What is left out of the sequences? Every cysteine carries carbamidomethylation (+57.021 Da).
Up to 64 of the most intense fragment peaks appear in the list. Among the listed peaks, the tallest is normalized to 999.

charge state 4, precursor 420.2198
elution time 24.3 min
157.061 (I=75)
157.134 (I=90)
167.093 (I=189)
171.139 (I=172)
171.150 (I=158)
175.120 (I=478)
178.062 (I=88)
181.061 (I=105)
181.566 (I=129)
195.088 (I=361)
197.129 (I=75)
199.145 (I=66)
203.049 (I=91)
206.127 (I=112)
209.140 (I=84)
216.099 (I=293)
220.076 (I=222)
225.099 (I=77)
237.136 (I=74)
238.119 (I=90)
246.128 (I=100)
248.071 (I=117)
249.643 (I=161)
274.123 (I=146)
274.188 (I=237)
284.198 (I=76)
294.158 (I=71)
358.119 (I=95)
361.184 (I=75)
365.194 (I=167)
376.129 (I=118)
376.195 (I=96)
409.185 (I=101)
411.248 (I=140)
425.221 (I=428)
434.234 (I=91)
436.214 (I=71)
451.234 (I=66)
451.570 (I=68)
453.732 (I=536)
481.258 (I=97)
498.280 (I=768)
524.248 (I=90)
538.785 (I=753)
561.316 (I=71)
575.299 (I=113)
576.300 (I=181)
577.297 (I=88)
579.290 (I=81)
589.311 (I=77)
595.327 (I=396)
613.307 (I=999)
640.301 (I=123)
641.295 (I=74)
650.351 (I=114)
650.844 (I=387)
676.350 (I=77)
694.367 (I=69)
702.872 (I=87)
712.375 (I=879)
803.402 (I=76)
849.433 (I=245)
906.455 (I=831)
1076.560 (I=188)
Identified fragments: 175.120 y1, 274.188 y2, 411.248 y3, 206.127 y3++, 498.280 y4, 249.643 y4++, 613.307 y5, 712.375 y6, 849.433 y7, 425.221 y7++, 906.455 y8, 453.732 y8++, 1076.560 y9, 538.785 y9++, 595.327 y10++, 702.872 y12++, 274.123 b2, 481.258 y4-NH3, 694.367 y6-H2O, 650.351 y11-H2O++, 650.844 y11-NH3++, 246.128 a2, 167.093 int(GH-CO), 195.088 int(GH), 209.140 int(HV-CO), 216.099 int(SQ), 220.076 int(CS-CO), 225.099 int(SH), 237.136 int(HV), 248.071 int(CS), 284.198 int(LK[Acetyl]), 294.158 int(GHV), 358.119 int(CSQ-H2O), 365.194 int(K[Acetyl]GH), 376.129 int(CSQ), 409.185 int(GHVD)
Candidates:
* ICSQLK[Acetyl]GHVDSHVR [99%]
Chemical formula: C70H116N24O22S; Precursor mass error: +5.0 ppm; Share of listed intensity explained: 79%; Bond coverage: 11 of 13; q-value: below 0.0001; From protein: Glycerol-3-phosphate dehydrogenase [NAD(+)] 1 (GPD1, Q00055); Taxon: Saccharomyces cerevisiae

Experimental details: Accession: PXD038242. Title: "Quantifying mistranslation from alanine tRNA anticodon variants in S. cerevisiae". The biological source of the sample is Saccharomyces cerevisiae. Recorded for this sample: material: cells; medium: medium lacking leucine and uracil. Proteolysis: trypsin. The peptide ions were fragmented by HCD; the mass spectrometer was Orbitrap Eclipse.